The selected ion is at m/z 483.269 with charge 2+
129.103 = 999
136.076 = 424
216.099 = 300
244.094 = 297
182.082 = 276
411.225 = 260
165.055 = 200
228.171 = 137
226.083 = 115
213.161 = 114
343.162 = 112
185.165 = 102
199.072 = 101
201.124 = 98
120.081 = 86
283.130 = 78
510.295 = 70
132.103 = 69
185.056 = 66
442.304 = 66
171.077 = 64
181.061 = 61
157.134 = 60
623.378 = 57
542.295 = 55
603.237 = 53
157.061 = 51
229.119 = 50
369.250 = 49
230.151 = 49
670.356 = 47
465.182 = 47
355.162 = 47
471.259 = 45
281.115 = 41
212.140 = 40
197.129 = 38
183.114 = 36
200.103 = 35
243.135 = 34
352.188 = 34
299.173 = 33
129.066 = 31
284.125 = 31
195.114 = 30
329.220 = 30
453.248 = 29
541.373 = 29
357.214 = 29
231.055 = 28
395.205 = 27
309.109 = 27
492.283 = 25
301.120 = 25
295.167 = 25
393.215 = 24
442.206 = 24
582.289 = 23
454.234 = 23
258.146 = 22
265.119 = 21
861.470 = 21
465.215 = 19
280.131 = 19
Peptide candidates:
1. NEVLVKTY: confident, 98%
Mods: none
Elemental formula: C44H72N10O14
Theoretical neutral mass: 964.5229 Da
Matched intensity: 39%
Cleavages seen: 6 of 7
From protein: Nucleosome assembly protein 1-like 3 (NAP1L3, Q99457)
Observed mass: 964.523 Da
Order taken from the database: N1-E2
Ions assigned: 136.076 (imm Y), 182.082 (y1), 216.099 (a2), 226.083 (b2-H2O), 244.094 (b2), 265.119 (y2-H2O), 283.130 (y2), 329.220 (internal-VKT), 343.162 (b3), 393.215 (y3-H2O), 411.225 (y3), 442.304 (internal-LVKT), 492.283 (y4-H2O), 510.295 (y4), 623.378 (y5)

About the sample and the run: The sample material stems from Homo sapiens. Sample details: material: lung tumor tissue; clinical group: non-small cell lung carcinoma; extract: MHC class I immunoprecipitation (W6/32), eluted peptides. Which protease was used? None; the peptides were measured undigested. Spectra were acquired on orbitrap.